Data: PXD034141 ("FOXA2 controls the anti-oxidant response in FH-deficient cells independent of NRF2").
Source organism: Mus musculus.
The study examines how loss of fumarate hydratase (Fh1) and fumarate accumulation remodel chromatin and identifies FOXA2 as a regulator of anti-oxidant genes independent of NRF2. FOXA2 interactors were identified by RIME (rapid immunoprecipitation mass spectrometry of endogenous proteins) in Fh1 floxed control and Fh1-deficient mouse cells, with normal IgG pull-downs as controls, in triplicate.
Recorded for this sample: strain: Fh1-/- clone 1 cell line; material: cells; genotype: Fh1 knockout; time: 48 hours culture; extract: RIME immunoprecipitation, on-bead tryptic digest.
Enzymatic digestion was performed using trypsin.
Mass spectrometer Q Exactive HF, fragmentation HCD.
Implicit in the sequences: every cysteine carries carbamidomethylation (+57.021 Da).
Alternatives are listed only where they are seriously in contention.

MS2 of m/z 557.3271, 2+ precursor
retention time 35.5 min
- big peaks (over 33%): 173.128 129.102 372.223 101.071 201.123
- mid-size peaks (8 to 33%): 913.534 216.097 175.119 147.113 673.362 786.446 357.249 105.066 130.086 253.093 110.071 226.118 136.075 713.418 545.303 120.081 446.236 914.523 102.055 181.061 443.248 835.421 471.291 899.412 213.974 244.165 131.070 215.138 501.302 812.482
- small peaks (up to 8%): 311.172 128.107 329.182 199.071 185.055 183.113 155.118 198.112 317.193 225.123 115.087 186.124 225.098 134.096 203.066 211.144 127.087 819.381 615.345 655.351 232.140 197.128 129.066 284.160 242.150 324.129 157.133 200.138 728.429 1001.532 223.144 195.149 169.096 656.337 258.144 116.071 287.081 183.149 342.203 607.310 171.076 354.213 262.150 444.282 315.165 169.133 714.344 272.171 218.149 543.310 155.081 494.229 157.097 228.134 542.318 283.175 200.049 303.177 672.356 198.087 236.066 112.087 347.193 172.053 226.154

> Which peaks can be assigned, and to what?
- 147.113: y1
- 372.223: y3
- 471.291: y4
- 713.418: y5
- 812.482: y6
- 913.534: y7
- 201.123: b2
- 129.102: y1-18
- 130.086: y1-17
- 258.144: y2-17
- 354.213: y3-18
- 183.113: b2-18
- 284.160: b3-18
- 173.128: a2
- 443.248: TVK[Glutaryl] internal
- 542.318: VTVK[Glutaryl] internal
- 101.071: imm. Q

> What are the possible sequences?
{"TVTVK[Glutaryl]VPQK": "strong, 90%"}

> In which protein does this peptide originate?
Aldehyde dehydrogenase, mitochondrial (Aldh2, P47738), residues 509 to 517.

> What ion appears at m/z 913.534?
The peak at m/z 913.534 comes from y7, that is, the last 7 residues (TVKVPQK), charge 1+.

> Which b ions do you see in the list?
b2.

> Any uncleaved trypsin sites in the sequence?
Count: 0.